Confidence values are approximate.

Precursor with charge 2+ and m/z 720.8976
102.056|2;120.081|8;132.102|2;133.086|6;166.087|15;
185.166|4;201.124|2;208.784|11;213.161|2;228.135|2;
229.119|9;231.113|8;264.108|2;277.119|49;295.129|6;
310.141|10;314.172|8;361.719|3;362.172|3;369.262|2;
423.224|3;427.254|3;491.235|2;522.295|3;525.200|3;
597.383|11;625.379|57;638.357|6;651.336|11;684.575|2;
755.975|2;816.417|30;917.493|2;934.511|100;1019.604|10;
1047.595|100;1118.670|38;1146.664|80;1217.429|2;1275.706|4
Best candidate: VLRQQPPDLVEF [0.99]
Modified residues: none
Elemental formula: C66H105N17O19
Monoisotopic mass: 1439.7773 Da
Explained intensity: 91%
Bonds covered: 8 of 11
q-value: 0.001
Precursor neutral mass: 1439.781 Da
Residues the ladder does not order: V1-L2, P7-D8
Peak labels:
ion	m/z
y1	166.087
y2	295.129
y7	816.417
b2	213.161
b3	369.262
b5	625.379
b6^2+	361.719
b8	934.511
b9	1047.595
b10	1146.664
b11	1275.706
b11^2+	638.357
y2-H2O	277.119
b8-NH3	917.493
a2	185.166
a5	597.383
a9	1019.604
a10	1118.670
internal DL-CO	201.124
internal DL	229.119
internal PPD	310.141
internal PPDL	423.224
internal PPDLV	522.295
internal PPDLVE	651.336
imm. E	102.056
imm. F	120.081

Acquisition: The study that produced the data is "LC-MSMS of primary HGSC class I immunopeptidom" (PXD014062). Sample species: Homo sapiens. Sample conditions: material: ovarian tumor tissue; clinical group: high-grade serous ovarian carcinoma; extract: MHC class I immunoprecipitated peptides (W6/32). Prep note: protease digestion skipped. Spectra were acquired on Q Exactive HF.